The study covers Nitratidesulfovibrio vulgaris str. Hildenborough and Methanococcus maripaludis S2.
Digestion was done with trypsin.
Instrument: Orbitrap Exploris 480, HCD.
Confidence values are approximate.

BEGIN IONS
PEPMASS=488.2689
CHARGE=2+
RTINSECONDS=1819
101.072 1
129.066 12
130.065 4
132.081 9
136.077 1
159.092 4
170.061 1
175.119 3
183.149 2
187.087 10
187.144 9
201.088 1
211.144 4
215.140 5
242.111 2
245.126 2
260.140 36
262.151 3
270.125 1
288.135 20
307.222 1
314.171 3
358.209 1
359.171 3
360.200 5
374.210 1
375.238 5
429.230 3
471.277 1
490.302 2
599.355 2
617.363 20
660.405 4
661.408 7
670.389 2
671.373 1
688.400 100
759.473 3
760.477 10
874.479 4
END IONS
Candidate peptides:
1. TWAELISR (confidence 99%)
Mods: none
Formula: C44H70N12O13
Error: +4.8 ppm
Share of listed intensity explained: 70%
Neutral mass: 974.523 Da
Order taken from the database: E4-L5
Fragment matches: 175.119 [y(1)], 262.151 [y(2)], 375.238 [y(3)], 617.363 [y(5)], 688.400 [y(6)], 874.479 [y(7)], 288.135 [b(2)], 359.171 [b(3)], 245.126 [y(2)-NH3], 358.209 [y(3)-NH3], 599.355 [y(5)-H2O], 670.389 [y(6)-H2O], 671.373 [y(6)-NH3], 429.230 [y(7)-NH3++], 270.125 [b(2)-H2O], 260.140 [a(2)], 201.088 [internal AE], 314.171 [internal AEL], 159.092 [imm(W)]